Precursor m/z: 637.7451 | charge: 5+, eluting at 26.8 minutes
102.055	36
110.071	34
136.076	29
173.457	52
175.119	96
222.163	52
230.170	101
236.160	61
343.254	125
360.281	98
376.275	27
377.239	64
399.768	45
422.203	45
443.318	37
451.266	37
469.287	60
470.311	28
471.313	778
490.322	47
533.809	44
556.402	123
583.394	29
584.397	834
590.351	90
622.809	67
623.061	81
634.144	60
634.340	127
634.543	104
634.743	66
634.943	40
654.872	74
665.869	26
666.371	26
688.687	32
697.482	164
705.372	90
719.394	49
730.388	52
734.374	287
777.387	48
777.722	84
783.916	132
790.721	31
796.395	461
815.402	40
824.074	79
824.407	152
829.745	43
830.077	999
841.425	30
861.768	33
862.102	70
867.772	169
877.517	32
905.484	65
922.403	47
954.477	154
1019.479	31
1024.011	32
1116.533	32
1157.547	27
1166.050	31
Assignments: 175.119: y_1+, 451.266: y_3+, 469.287: y_5++, 533.809: y_6++, 590.351: y_7++, 654.872: y_8++, 719.394: y_9++, 783.916: y_10++, 841.425: y_11++, 954.477: y_13++, 688.687: y_14+++, 734.374: y_15+++, 777.387: y_16+++, 796.395: y_17+++, 830.077: y_18+++, 867.772: y_19+++, 343.254: b_1+, 471.313: b_2+, 584.397: b_3+, 697.482: b_4+, 1024.011: y_14-NH3++, 443.318: a_2+, 556.402: a_3+, 634.144: parent-H2O^5, 634.340: parent-NH3^5, 102.055: immonium E, 110.071: immonium H, 136.076: immonium Y, 230.170: cleaved tag, 634.543: parent-NH3^5 isotope, 634.743: parent-NH3^5 2nd isotope, 634.943: parent-NH3^5 3rd isotope, 777.722: y_16+++ isotope
Ranking: {"[TMT6plex]-LQLLTGEHRPEDEEELEK[TMT6plex]ELYR": "99%"}
Chemical formula: C134[13C]8H228N34[15N]2O46; Theoretical neutral mass: 3183.6818 Da; Precursor mass error: +2.3 ppm; Share of listed intensity explained: 78%; Cleavages seen: 18 of 21; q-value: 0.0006; Organism: Homo sapiens; Neutral mass: 3183.689 Da; Order not shown by the fragments: P10-E11, K18-E19, L20-Y21

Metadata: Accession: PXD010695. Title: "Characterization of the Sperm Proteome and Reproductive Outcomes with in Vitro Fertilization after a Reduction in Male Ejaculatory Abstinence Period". Source organism: Homo sapiens. Sample details: material: sperm from semen; clinical group: normal. The digestion used trypsin. Instrument = Orbitrap Fusion; fragmentation = HCD.